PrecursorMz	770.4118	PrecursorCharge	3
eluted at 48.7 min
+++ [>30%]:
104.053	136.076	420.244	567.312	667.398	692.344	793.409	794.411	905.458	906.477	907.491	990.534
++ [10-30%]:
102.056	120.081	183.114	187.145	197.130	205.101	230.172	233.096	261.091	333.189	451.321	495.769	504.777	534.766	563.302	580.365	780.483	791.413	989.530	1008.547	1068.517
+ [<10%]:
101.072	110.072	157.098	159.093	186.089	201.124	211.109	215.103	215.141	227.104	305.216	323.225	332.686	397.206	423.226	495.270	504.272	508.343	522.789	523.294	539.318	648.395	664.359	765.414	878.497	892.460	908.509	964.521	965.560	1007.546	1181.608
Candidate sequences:
#1 (tmtpro)-EEEVNYLYGQLSEK(tmtpro) (99%)
Modifications: a TMTpro tag on the N-terminus and a TMTpro tag on K14
Precursor error: +2.2 ppm
Matched intensity: 29%
Bonds covered: 11 of 13
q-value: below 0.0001
Protein: Golgb1 protein (Golgb1, B2RWW2)
Measured neutral mass: 2308.214 Da
Residues whose order the peaks leave open: E1-E2, G9-Q10
Explained peaks:
- 101.072: immonium Q
- 102.056: immonium E
- 136.076: immonium Y
- 305.216: whole tag
- 451.321: y1
- 563.302: b2
- 580.365: y2
- 667.398: y3
- 692.344: b3
- 780.483: y4
- 791.413: b4
- 905.458: b5
- 965.560: y6
- 1068.517: b6
- 1181.608: b7

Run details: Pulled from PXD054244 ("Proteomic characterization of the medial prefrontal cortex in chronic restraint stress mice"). The sample was obtained from Mus musculus. Sample conditions: material: medial prefrontal cortex. Digestion was done with trypsin. Measurements were performed with Orbitrap Fusion Lumos as the instrument.